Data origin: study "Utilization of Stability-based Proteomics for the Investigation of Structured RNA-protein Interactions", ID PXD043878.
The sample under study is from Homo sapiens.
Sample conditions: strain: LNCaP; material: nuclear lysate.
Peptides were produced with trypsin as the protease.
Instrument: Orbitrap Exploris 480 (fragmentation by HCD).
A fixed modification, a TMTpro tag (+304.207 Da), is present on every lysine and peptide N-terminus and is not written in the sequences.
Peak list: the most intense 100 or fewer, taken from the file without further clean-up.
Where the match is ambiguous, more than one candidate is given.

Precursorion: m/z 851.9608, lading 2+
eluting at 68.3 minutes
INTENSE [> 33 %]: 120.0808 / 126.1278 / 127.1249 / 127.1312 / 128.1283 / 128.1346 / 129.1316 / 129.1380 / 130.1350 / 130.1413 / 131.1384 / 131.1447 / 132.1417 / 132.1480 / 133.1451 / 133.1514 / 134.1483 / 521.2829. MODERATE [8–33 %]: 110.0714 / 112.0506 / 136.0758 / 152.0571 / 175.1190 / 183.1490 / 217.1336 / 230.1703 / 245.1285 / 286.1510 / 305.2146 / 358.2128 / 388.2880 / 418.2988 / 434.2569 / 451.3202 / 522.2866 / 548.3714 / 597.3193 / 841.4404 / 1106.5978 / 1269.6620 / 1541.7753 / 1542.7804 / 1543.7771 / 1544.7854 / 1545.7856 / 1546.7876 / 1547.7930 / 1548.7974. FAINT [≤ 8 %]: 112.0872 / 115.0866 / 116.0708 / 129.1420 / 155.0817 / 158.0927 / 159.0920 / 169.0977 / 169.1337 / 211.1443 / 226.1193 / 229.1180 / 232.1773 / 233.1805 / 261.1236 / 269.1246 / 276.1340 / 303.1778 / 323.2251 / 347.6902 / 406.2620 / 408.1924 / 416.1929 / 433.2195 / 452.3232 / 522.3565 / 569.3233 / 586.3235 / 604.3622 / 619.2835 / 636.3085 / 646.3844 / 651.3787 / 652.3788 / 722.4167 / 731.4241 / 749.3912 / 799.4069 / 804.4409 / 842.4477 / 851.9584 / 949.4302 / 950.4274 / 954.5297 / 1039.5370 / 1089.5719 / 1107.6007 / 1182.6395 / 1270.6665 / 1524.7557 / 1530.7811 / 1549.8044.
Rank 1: EYPFILDAFQR - 0.99
Calculated mass: 1701.9051 Da
Precursor mass error: +1.1 ppm
Share of listed intensity explained: 83%
Cleavages seen: 8 of 10
Protein match: Exosome RNA helicase MTR4 (MTREX, P42285)
Location: 135-145
Order taken from the database: P3-F4, A8-F9
Marked peaks: 112.09 [Imm-R-17], 120.08 [Imm-F], 126.13 [tag reporter], 127.12 [tag reporter], 127.13 [tag reporter], 128.13 [tag reporter], 128.13 [tag reporter], 129.13 [tag reporter], 129.14 [tag reporter], 129.14 [tag reporter], 130.14 [tag reporter], 130.14 [tag reporter], 131.14 [tag reporter], 131.14 [tag reporter], 132.14 [tag reporter], 132.15 [tag reporter], 133.15 [tag reporter], 133.15 [tag reporter], 134.15 [tag reporter], 136.08 [Imm-Y], 158.09 [y1-17], 175.12 [y1], 217.13 [internal PF-28], 229.12 [internal LD], 245.13 [internal PF], 261.12 [internal YP], 276.13 [internal FQ], 286.15 [y2-17], 303.18 [y2], 305.21 [cleaved tag], 358.21 [internal PFI], 406.26 [a1], 408.19 [internal YPF], 433.22 [y3-17], 434.26 [b1], 521.28 [y4], 522.29 [y4 M+1], 569.32 [a2], 586.32 [internal PFILD], 597.32 [b2], 619.28 [y5-17], 636.31 [y5], 749.39 [y6], 841.44 [b4], 842.45 [b4 M+1], 851.96 [precursor^2+], 954.53 [b5], 1089.57 [y9-17], 1106.60 [y9], 1107.60 [y9 M+1], 1182.64 [b7], 1269.66 [y10], 1270.67 [y10 M+1]